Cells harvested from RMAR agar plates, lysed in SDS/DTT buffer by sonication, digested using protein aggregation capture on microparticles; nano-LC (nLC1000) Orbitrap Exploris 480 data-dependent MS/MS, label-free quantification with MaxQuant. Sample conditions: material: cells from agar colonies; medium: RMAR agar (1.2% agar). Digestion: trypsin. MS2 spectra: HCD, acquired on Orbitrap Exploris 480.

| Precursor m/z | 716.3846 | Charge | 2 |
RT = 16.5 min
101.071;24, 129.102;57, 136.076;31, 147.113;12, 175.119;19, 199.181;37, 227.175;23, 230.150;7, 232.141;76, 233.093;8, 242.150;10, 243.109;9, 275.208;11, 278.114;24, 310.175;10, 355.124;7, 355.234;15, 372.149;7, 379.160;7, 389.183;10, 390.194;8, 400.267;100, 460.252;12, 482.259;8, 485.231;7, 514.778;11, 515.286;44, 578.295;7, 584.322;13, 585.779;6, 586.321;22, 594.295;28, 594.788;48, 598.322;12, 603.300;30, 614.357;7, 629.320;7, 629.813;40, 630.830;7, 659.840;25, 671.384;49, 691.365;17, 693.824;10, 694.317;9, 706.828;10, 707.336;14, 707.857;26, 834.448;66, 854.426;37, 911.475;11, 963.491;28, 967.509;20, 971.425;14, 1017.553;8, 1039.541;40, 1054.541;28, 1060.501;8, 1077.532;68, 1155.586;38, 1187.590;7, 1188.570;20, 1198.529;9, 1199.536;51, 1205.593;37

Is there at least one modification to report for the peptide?
Modifications to report: none.

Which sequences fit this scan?
ILQNEYGVDPKR
P(correct): 99%

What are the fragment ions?
| m/z | ion |
|---|---|
| 101.071 | immonium Q |
| 136.076 | immonium Y |
| 175.119 | y1 |
| 199.181 | a2 |
| 227.175 | b2 |
| 242.150 | int LQ |
| 243.109 | int QN |
| 355.234 | b3 |
| 372.149 | int QNE |
| 400.267 | y3 |
| 594.295 | y10-H2O++ |
| 594.788 | y10-NH3++ |
| 598.322 | b5 |
| 603.300 | y10++ |
| 614.357 | y5 |
| 659.840 | y11++ |
| 671.384 | y6 |
| 834.448 | y7 |
| 963.491 | y8 |
| 1060.501 | y9-NH3 |
| 1077.532 | y9 |
| 1187.590 | y10-H2O |
| 1188.570 | y10-NH3 |
| 1205.593 | y10 |
Likely co-fragmented peptide: YNTSLYSDDVKK (2+, m/z 716.85): y1 147.113, y2 275.208, b2 278.114, b3 379.160, y6 691.365, y7 854.426, y8 967.509, y9 1054.541, y10 1155.586